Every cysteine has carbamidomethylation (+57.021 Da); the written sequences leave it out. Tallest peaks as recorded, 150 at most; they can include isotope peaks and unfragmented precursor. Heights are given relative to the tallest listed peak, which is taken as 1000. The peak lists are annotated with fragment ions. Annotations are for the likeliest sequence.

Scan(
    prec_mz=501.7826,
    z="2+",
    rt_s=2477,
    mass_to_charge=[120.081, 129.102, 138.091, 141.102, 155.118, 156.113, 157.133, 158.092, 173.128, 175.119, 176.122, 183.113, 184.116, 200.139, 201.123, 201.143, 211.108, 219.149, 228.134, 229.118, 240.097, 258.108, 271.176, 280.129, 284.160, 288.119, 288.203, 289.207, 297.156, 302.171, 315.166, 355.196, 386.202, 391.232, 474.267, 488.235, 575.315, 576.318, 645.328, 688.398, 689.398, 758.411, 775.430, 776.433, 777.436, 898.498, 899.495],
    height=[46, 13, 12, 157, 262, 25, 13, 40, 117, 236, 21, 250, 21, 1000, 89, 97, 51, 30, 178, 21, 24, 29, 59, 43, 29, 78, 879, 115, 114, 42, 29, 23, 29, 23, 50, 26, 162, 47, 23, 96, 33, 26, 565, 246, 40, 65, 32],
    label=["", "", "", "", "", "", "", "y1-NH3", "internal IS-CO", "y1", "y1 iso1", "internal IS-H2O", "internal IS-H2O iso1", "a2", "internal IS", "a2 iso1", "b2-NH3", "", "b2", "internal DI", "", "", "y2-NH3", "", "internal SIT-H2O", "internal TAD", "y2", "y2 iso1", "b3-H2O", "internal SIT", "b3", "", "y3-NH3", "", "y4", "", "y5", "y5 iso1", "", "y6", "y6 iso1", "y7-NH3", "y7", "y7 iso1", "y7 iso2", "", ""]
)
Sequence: NISITADIR - 99%
Modifications: none; Chemical formula: C42H75N13O15

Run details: Biological source: Synechococcus elongatus PCC 7942 = FACHB-805. Sample details: strain: PCC 7942; material: isolated thylakoid membranes; genotype: wild type; medium: BG11; treatment: growth light (40 µmol photons m-2 s-1); time: 14 days. Enzymatic digestion was performed using trypsin. The spectra were recorded on Q Exactive.